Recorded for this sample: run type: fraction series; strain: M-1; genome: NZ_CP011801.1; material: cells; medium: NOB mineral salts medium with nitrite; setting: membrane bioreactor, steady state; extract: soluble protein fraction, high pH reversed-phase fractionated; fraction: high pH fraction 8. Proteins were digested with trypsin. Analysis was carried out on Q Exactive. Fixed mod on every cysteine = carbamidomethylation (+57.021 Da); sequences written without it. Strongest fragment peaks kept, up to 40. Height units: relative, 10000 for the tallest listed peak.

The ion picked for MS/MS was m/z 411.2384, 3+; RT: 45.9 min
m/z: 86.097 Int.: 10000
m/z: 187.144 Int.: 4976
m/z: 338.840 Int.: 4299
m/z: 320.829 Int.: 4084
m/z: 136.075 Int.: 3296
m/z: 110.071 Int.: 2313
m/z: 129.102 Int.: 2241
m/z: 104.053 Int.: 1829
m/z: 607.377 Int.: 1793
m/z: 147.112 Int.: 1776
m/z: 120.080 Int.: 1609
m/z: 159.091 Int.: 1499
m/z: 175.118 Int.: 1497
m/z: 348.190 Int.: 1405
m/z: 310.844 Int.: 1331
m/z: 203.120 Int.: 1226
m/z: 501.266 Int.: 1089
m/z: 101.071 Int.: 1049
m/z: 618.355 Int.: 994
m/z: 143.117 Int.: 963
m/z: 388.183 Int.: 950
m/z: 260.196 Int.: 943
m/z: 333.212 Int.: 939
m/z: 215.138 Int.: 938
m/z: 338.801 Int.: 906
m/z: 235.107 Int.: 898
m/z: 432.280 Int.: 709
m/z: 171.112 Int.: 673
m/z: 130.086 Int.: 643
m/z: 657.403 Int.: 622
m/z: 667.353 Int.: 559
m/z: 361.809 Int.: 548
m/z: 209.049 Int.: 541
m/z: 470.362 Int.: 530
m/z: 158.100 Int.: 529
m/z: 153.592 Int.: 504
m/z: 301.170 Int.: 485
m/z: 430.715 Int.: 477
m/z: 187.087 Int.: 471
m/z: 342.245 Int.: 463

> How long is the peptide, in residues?
Length: 11 residues.

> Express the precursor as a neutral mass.
1230.693 Da [(m/z − 1.00728) × 3].

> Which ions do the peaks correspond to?
147.112 is y1, 333.212 is y3, 432.280 is y4, 618.355 is y5, 388.183 is b4, 501.266 is b5, 129.102 is y1-H2O, 130.086 is y1-NH3, 301.170 is y5-NH3++, 86.097 is imm(L/I), 159.091 is imm(W)

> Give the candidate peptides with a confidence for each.
KSGDIIWVSVK (prob. 0.99)

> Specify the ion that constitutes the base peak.
m/z 86.097 is imm(L/I): the immonium ion of leucine or isoleucine.

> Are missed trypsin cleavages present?
Uncut after K1; total 1.

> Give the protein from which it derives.
histidine kinase (NITMOv2_0513, A0A0K2G7X2), residues 649 to 659.